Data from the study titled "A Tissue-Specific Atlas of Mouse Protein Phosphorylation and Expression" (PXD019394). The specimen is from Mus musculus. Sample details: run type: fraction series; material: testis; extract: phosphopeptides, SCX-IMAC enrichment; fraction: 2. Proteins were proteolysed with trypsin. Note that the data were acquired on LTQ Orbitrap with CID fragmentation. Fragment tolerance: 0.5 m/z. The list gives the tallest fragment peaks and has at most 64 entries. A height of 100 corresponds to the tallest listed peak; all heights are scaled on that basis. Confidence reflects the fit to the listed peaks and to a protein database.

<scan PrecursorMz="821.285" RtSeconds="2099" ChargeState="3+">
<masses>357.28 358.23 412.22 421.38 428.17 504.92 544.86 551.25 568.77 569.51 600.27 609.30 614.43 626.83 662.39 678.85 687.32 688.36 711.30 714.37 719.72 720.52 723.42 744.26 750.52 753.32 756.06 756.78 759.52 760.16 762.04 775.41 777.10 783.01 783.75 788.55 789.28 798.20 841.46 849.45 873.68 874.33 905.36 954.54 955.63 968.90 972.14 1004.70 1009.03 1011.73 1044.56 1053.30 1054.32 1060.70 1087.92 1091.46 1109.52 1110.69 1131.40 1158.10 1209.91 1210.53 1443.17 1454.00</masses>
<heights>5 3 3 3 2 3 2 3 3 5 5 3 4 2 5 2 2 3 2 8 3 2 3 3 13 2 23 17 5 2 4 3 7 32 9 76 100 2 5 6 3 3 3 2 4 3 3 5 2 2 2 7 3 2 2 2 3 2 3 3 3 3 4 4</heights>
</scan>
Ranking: unidentified